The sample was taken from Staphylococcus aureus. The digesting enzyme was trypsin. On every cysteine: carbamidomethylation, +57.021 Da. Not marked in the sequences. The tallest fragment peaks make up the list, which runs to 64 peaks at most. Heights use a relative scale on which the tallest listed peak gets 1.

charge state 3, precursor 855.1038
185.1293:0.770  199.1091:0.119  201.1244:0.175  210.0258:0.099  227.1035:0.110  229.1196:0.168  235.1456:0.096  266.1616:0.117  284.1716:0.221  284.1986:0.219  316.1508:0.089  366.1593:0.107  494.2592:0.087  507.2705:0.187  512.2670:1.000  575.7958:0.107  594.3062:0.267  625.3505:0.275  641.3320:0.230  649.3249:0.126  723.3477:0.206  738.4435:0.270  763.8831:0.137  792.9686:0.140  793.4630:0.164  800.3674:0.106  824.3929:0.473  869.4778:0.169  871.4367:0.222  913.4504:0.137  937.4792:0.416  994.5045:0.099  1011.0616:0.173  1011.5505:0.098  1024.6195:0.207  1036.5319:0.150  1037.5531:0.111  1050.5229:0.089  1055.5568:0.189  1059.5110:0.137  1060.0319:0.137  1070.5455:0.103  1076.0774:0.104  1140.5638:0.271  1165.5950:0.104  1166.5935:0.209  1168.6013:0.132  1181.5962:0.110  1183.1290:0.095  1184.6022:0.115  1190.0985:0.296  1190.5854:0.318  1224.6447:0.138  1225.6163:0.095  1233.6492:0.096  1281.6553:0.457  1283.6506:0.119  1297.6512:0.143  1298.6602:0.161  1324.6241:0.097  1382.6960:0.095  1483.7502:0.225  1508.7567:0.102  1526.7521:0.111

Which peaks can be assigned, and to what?
ion	m/z
y(2)	284.1716
y(4)	512.2670
y(5)	625.3505
y(6)	738.4435
y(7)	869.4778
y(8)	1055.5568
y(9)	1184.6022
y(10)	1281.6553
y(10)++	641.3320
y(11)	1382.6960
y(12)	1483.7502
y(16)++	937.4792
y(17)++	994.5045
y(20)++	1190.0985
b(2)	185.1293
b(3)	284.1986
b(11)	1181.5962
b(14)	1508.7567
b(20)++	1140.5638
y(2)-H2O	266.1616
y(4)-H2O	494.2592
y(9)-H2O	1166.5935
y(18)-NH3++	1050.5229
internal TP	199.1091
internal VT	201.1244
internal PE	227.1035
internal PMH	366.1593

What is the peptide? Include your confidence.
1. AIVYENGPHVTTPEWMLLPMHK, probability 0.99

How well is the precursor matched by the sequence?
The deviation from the calculated m/z of 855.0994 is +5.2 ppm.

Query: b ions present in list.
b2, b3, b11, b14 and b20.

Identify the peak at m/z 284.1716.
m/z 284.1716 represents y(2), namely the last 2 residues (HK), charge 1+.

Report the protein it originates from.
Aerobic glycerol-3-phosphate dehydrogenase (glpD, Q99UH2), residues 88 to 109.